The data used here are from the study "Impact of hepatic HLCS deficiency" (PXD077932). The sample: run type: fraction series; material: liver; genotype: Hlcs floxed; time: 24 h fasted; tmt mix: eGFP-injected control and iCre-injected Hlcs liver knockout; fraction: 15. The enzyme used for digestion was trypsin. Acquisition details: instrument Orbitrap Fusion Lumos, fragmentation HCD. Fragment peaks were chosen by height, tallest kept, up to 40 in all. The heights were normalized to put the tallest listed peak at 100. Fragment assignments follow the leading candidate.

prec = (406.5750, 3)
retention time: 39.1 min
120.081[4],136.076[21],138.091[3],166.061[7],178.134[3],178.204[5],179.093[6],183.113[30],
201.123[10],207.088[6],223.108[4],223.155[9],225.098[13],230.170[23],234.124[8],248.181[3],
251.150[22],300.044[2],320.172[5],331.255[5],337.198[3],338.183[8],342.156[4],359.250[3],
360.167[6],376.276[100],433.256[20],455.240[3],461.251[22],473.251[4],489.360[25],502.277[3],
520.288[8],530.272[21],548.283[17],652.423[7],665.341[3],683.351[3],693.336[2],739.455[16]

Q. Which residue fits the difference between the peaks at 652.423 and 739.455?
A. Between the peaks lies a gap of 87.032, matching serine (S), for which the residue mass is 87.032.

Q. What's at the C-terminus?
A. Lysine (K).

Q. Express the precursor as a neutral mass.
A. M = (m/z − 1.00728) × 3 = 1216.703 Da.

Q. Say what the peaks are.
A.
m/z 376.276: y1 +K[TMT6plex]
m/z 489.360: y2 +L
m/z 652.423: y3 +Y
m/z 739.455: y4 +S
m/z 359.250: y1-NH3
m/z 461.251: b4-H2O
m/z 548.283: b5-H2O
m/z 201.123: a2
m/z 207.088: internal-HS-H2O
m/z 223.155: internal-LH-CO
m/z 225.098: internal-HS
m/z 251.150: internal-LH
m/z 320.172: internal-LHS-H2O
m/z 338.183: internal-LHS
m/z 136.076: immonium Y
m/z 230.170: whole tag

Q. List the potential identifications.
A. EVLHSYLK[TMT6plex]
How sure: 99%

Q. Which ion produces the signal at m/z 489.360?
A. Identity of m/z 489.360: y2 - the last 2 residues (LK), charge 1+.